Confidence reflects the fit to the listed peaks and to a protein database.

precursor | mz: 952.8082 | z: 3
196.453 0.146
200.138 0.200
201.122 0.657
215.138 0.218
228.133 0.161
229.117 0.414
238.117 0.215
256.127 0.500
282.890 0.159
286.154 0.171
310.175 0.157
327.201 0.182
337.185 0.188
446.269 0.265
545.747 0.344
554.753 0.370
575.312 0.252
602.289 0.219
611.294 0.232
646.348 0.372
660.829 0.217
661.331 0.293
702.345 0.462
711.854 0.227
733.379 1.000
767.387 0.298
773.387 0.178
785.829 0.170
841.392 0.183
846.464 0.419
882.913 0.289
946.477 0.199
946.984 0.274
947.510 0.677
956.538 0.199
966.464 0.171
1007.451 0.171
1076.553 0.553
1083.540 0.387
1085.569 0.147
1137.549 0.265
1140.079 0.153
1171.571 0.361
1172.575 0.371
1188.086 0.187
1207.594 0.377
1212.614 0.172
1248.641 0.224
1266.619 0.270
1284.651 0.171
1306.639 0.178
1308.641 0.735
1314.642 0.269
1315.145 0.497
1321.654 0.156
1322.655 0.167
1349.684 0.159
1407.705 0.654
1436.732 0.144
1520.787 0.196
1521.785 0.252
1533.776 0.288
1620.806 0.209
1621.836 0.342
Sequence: VEPGTVSANDQHTIVTMETLSAESIAR - 0.99
Modified residues: none
Elemental formula: C119H198N34O45S
Calculated monoisotopic mass: 2855.3971 Da
Share of listed intensity explained: 48%
Cleavages seen: 14 of 26
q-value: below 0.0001
Precursor neutral mass: 2855.403 Da
Interpreted peaks:
196.453 0.146 (?)
200.138 0.200 (?)
201.122 0.657 (a2)
215.138 0.218 (?)
228.133 0.161 (?)
229.117 0.414 (b2)
238.117 0.215 (PGT-H2O internal)
256.127 0.500 (PGT internal)
282.890 0.159 (?)
286.154 0.171 (?)
310.175 0.157 (?)
327.201 0.182 (?)
337.185 0.188 (?)
446.269 0.265 (y4)
545.747 0.344 (?)
554.753 0.370 (?)
575.312 0.252 (y5)
602.289 0.219 (?)
611.294 0.232 (?)
646.348 0.372 (y6)
660.829 0.217 (?)
661.331 0.293 (?)
702.345 0.462 (?)
711.854 0.227 (?)
733.379 1.000 (y7)
767.387 0.298 (?)
773.387 0.178 (?)
785.829 0.170 (?)
841.392 0.183 (?)
846.464 0.419 (y8)
882.913 0.289 (?)
946.477 0.199 (?)
946.984 0.274 (?)
947.510 0.677 (y9)
956.538 0.199 (?)
966.464 0.171 (?)
1007.451 0.171 (?)
1076.553 0.553 (y10)
1083.540 0.387 (?)
1085.569 0.147 (?)
1137.549 0.265 (y21++)
1140.079 0.153 (?)
1171.571 0.361 (?)
1172.575 0.371 (?)
1188.086 0.187 (?)
1207.594 0.377 (y11)
1212.614 0.172 (?)
1248.641 0.224 (?)
1266.619 0.270 (?)
1284.651 0.171 (?)
1306.639 0.178 (?)
1308.641 0.735 (y12)
1314.642 0.269 (y25++)
1315.145 0.497 (y25++ isotope)
1321.654 0.156 (?)
1322.655 0.167 (?)
1349.684 0.159 (?)
1407.705 0.654 (y13)
1436.732 0.144 (?)
1520.787 0.196 (y14)
1521.785 0.252 (y14 isotope)
1533.776 0.288 (?)
1620.806 0.209 (?)
1621.836 0.342 (y15)

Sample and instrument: Sample organism: Sparus aurata. Sample details: material: skin mucus; treatment: hypoxia. The peptides come from proteins digested with trypsin. Note that the instrument was Q Exactive.